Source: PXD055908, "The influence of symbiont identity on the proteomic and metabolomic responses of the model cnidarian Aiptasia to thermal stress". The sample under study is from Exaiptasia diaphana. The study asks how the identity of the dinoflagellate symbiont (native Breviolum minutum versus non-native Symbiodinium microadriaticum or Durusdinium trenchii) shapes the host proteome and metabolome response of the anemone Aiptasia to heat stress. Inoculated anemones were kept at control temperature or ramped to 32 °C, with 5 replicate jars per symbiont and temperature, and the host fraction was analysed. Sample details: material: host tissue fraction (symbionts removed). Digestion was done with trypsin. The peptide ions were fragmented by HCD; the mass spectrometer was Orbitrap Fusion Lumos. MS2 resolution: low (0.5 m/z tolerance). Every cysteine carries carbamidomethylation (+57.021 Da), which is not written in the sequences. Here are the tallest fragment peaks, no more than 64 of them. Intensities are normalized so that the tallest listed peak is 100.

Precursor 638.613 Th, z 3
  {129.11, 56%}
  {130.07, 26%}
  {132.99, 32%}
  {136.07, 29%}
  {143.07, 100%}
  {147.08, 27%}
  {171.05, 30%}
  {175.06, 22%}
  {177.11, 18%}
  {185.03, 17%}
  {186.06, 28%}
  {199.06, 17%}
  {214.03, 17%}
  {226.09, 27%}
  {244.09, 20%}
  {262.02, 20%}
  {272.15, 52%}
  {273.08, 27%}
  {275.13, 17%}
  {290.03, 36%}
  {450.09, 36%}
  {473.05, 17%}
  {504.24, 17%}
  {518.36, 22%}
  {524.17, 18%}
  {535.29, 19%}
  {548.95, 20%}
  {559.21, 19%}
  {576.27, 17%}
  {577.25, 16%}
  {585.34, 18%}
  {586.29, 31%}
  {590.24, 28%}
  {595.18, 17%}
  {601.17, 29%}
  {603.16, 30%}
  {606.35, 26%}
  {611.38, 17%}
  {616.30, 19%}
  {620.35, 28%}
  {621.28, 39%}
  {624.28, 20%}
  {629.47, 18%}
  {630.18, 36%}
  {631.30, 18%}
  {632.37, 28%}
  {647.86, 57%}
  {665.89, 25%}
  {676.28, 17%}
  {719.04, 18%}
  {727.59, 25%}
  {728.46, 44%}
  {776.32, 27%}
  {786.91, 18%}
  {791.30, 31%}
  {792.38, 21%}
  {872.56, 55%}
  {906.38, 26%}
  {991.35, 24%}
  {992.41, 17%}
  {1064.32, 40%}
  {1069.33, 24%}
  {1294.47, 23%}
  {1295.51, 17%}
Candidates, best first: {"AVCECPQYDCLNEKK": "99%"}
Elemental formula: C78H124N22O28S3 | Calculated monoisotopic mass: 1912.8118 Da | Bond coverage: 8 of 14 | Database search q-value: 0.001 | From protein: Uncharacterized protein (A0A913YQH4) | Location: 2174-2188 | Taxon: Exaiptasia diaphana
Assignments:
  {129.11, 56%} = y1-H2O
  {130.07, 26%} = n/a
  {132.99, 32%} = n/a
  {136.07, 29%} = Imm-Y
  {143.07, 100%} = a2
  {147.08, 27%} = y1
  {171.05, 30%} = b2
  {175.06, 22%} = n/a
  {177.11, 18%} = n/a
  {185.03, 17%} = n/a
  {186.06, 28%} = n/a
  {199.06, 17%} = n/a
  {214.03, 17%} = n/a
  {226.09, 27%} = n/a
  {244.09, 20%} = n/a
  {262.02, 20%} = n/a
  {272.15, 52%} = n/a
  {273.08, 27%} = n/a
  {275.13, 17%} = y2
  {290.03, 36%} = n/a
  {450.09, 36%} = n/a
  {473.05, 17%} = n/a
  {504.24, 17%} = n/a
  {518.36, 22%} = y4
  {524.17, 18%} = n/a
  {535.29, 19%} = y8++
  {548.95, 20%} = n/a
  {559.21, 19%} = n/a
  {576.27, 17%} = n/a
  {577.25, 16%} = n/a
  {585.34, 18%} = n/a
  {586.29, 31%} = n/a
  {590.24, 28%} = n/a
  {595.18, 17%} = n/a
  {601.17, 29%} = n/a
  {603.16, 30%} = n/a
  {606.35, 26%} = n/a
  {611.38, 17%} = n/a
  {616.30, 19%} = n/a
  {620.35, 28%} = b5
  {621.28, 39%} = n/a
  {624.28, 20%} = n/a
  {629.47, 18%} = n/a
  {630.18, 36%} = n/a
  {631.30, 18%} = n/a
  {632.37, 28%} = n/a
  {647.86, 57%} = y10++
  {665.89, 25%} = n/a
  {676.28, 17%} = n/a
  {719.04, 18%} = n/a
  {727.59, 25%} = n/a
  {728.46, 44%} = n/a
  {776.32, 27%} = n/a
  {786.91, 18%} = n/a
  {791.30, 31%} = y6
  {792.38, 21%} = n/a
  {872.56, 55%} = y13++
  {906.38, 26%} = y7
  {991.35, 24%} = n/a
  {992.41, 17%} = n/a
  {1064.32, 40%} = n/a
  {1069.33, 24%} = y8
  {1294.47, 23%} = y10
  {1295.51, 17%} = y10 iso1